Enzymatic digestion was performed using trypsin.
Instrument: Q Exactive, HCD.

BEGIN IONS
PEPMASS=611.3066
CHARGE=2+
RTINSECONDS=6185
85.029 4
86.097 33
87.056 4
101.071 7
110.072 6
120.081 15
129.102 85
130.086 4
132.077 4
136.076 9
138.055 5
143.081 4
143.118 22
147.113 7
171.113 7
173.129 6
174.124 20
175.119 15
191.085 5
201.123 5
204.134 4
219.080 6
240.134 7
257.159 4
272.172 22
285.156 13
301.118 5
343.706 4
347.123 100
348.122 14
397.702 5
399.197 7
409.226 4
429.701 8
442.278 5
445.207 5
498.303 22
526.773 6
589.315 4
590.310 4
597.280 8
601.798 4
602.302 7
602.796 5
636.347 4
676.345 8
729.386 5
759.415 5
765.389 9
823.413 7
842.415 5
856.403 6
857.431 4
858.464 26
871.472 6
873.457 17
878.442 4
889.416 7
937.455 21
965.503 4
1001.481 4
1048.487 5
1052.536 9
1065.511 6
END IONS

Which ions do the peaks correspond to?
mz,ion
175.119,y1 +R
272.172,y2 +P
442.278,y4 +GL
589.315,y5 +M(ox)
676.345,y6 +S
823.413,y7 +F
937.455,y8 +N
1065.511,y9 +Q
285.156,b2 +(cam)-VQ
399.197,b3 +N
759.415,y7-CH4SO
873.457,y8-CH4SO
1048.487,y9-NH3
129.102,a1
257.159,a2
602.302,parent-H2O++
602.796,parent-NH3++
86.097,Imm-L/I
87.056,Imm-N
101.071,Imm-Q
120.081,Imm-F

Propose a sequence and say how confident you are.
(cam)-VQNFSM(ox)GLPR
Assignment confidence: 90%

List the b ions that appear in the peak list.
b2 and b3.

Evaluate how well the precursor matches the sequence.
The m/z calculates to 611.3059, so the error is +1.2 ppm.